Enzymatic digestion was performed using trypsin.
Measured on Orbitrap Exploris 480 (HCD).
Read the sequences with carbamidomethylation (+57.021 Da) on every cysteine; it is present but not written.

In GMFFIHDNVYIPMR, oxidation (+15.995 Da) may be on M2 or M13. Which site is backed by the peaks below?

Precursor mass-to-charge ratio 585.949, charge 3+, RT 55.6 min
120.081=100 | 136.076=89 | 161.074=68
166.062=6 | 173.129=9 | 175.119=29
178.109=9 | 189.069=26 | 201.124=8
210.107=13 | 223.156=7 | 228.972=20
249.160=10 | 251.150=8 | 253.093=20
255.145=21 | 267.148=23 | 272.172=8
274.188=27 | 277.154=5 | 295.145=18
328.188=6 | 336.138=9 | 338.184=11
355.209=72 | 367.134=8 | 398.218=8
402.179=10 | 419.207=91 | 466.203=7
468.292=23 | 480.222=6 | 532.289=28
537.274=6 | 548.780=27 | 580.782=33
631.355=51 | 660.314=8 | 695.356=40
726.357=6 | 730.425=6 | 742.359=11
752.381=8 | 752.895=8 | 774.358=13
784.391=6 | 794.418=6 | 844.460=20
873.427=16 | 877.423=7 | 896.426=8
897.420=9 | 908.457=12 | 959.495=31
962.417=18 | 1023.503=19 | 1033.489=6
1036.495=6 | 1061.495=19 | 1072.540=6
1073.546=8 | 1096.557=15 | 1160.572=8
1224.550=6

Judged by y3 at 419.207, y9^2 at 580.782 and y5 at 695.356, the fit is to M13 and not to M2. With the modification at M13, the peptide reads GMFFIHDNVYIPM[+15.9949]R.

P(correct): 99%
Matched peaks:
ion	m/z
imm F	120.081
imm Y	136.076
a2	161.074
y1	175.119
y3-64^2	178.109
b2	189.069
y3^2	210.107
int IH-28	223.156
int YI-28	249.160
int IH	251.150
int HD	253.093
int FF-28	267.148
int YI	277.154
int FF	295.145
b3	336.138
y3-64	355.209
int HDN	367.134
int FIH	398.218
y3-17	402.179
y3	419.207
int HDNV	466.203
y4-64	468.292
int IHDN	480.222
y4	532.289
y9-64^2	548.780
y9^2	580.782
y5-64	631.355
b11-18^2	660.314
y5	695.356
y6-64	730.425
y12^2	784.391
y6	794.418
y7	908.457
y8-64	959.495
b8	962.417
y8	1023.503
a9	1033.489
b9	1061.495
y9-64	1096.557
b10	1224.550